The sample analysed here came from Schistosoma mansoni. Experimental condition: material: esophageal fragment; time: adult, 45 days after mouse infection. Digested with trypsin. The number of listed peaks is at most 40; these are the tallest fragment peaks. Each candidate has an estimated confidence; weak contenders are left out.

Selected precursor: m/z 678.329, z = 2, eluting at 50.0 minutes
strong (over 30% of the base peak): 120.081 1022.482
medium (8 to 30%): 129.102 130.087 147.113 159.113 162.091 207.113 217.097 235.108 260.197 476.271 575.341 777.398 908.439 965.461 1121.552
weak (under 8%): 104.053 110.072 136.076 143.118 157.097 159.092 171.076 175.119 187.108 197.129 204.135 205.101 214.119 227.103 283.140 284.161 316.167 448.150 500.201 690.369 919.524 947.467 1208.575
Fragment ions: {"immonium M": 104.053, "immonium F": 120.081, "y1-H2O": 129.102, "y1-NH3": 130.087, "y1": 147.113, "internal VG": 157.097, "internal SV-CO": 159.113, "internal SV": 187.108, "a2": 207.113, "internal VGG": 214.119, "b2-H2O": 217.097, "b2": 235.108, "y2": 260.197, "b3-H2O": 316.167, "y4": 476.271, "y5": 575.341, "y6": 690.369, "y7": 777.398, "y8": 908.439, "y9": 965.461, "y10": 1022.482, "y11": 1121.552, "y12": 1208.575}
Match: FSVGGMSDVSEIK
ID confidence: almost certain
Modifications: none | Calculated monoisotopic mass: 1354.6439 Da | Intensity explained: 86% | Cleavages seen: 11 of 12 | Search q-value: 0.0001 | Measured neutral mass: 1354.643 Da | Stretches of unproven order: S10-E11